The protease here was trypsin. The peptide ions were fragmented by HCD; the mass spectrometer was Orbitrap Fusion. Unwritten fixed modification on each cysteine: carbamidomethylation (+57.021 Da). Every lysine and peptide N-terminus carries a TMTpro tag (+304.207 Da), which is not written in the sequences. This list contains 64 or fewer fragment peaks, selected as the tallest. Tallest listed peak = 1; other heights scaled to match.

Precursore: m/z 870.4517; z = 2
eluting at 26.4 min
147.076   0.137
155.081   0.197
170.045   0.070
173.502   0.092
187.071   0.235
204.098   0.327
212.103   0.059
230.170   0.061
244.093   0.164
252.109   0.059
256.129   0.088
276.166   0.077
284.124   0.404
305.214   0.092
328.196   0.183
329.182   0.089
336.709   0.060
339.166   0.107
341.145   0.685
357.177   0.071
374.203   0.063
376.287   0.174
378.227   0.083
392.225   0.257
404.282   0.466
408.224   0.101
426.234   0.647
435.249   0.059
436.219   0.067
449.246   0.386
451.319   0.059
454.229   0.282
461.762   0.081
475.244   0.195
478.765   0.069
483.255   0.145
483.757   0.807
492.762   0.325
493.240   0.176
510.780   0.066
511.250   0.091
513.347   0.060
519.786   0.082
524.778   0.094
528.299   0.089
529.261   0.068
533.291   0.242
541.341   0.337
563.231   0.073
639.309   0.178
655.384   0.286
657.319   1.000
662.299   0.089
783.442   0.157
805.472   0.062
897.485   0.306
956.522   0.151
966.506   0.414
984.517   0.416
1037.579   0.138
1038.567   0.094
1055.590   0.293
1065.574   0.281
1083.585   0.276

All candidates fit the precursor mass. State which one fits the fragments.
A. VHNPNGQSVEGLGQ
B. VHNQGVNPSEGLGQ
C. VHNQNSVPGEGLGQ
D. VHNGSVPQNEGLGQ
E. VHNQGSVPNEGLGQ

Chosen: C (VHNQNSVPGEGLGQ).

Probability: 0.99
Peak identities:
  147.076 y1
  155.081 internal PG
  187.071 y2-NH3
  204.098 y2
  244.093 internal GEG
  252.109 internal HN
  284.124 internal PGE
  305.214 intact tag
  341.145 internal PGEG
  357.177 y4-NH3
  374.203 y4
  376.287 a1
  404.282 b1
  454.229 internal PGEGL
  511.250 internal PGEGLG
  513.347 a2
  533.291 b7-H2O++
  541.341 b2
  639.309 y7-H2O
  655.384 b3
  657.319 y7
  783.442 b4
  897.485 b5
  956.522 a6
  966.506 b6-H2O
  984.517 b6
  1055.590 a7
  1065.574 b7-H2O
  1083.585 b7